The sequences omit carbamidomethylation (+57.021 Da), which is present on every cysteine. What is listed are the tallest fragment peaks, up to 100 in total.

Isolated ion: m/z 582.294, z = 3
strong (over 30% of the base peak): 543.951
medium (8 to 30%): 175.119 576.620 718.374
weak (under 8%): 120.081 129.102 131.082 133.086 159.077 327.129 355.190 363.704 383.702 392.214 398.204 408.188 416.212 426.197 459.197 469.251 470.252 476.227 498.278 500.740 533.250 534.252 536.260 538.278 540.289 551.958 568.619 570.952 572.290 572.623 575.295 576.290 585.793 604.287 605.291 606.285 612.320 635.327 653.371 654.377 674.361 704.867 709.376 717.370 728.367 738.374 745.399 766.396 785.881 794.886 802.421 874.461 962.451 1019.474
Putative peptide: DGFRVVAGCGPNSPRR (secure, 99%)
Modifications: only the fixed ones; Elemental formula: C72H117N27O22S; Explained intensity: 66%; Bond coverage: 9 of 15; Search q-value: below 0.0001; Protein: Acetoacetyl-CoA reductase (phaB, P14697); Precursor neutral mass: 1743.860 Da; Residues the ladder does not order: G2-R4, P11-R15
Annotated peaks:
120.08 immonium F
175.12 y1
355.19 y6-NH3++
363.70 y6++
383.70 y7-NH3++
392.21 y7++
459.20 b4-NH3
476.23 b4
498.28 y4-NH3
500.74 y9++
536.26 y10++
543.95 y15+++
575.30 b5
576.29 prec-H2O+++
576.62 prec-NH3+++
585.79 y11++
612.32 y5-NH3
635.33 y12++
674.36 b6
704.87 y13-NH3++
709.38 y6-NH3
728.37 b7-NH3
745.40 b7
766.40 y7-NH3
785.88 b15++
802.42 b8
962.45 b9
1019.47 b10

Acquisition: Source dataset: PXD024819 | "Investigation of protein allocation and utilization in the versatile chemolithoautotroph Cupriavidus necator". Source species: Cupriavidus necator H16. Sample details: strain: H16 (DSM 428); genome: GCA_000009285.2; material: whole cells; setting: chemostat steady state; medium: minimal medium, ammonium limitation (fructose carbon source); dilution rate: 0.20 per hour. Protein cleavage by trypsin. MS/MS on Q Exactive HF, fragmentation by HCD.